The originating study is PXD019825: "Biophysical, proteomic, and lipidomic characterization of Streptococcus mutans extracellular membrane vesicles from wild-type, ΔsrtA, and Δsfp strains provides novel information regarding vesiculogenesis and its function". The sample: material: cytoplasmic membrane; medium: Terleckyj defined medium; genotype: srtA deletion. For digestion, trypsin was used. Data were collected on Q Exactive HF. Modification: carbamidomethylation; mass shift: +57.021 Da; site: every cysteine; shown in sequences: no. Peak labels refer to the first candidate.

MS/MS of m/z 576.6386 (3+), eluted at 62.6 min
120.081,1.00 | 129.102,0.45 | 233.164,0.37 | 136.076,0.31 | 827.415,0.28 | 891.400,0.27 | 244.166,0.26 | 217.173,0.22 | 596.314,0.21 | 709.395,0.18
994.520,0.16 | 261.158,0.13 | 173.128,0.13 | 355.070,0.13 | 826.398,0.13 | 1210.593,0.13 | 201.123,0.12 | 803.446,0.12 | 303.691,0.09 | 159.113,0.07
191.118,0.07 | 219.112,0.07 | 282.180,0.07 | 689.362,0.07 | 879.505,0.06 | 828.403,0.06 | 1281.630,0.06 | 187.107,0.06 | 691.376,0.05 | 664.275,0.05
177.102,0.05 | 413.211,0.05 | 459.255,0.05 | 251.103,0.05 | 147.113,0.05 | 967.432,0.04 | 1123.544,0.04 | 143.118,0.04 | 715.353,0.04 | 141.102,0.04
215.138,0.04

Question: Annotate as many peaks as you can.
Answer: 120.081 (imm(F)); 129.102 (y1-H2O); 147.113 (y1); 159.113 (a2); 173.128 (internal SI-CO); 187.107 (b2); 191.118 (internal FA-CO); 201.123 (internal SI); 219.112 (internal FA); 233.164 (internal IF-CO); 244.166 (y2); 261.158 (internal IF); 282.180 (b3-H2O); 459.255 (y4); 596.314 (y5); 691.376 (y6-H2O); 709.395 (y6); 879.505 (y8); 994.520 (y9); 1210.593 (y11); 1281.630 (y12)

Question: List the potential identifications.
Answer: VSIFASEDGIIHTNPK 99%

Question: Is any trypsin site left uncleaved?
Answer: Count: 0.

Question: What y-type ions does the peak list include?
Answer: y1, y2, y4, y5, y6, y8, y9, y11 and y12.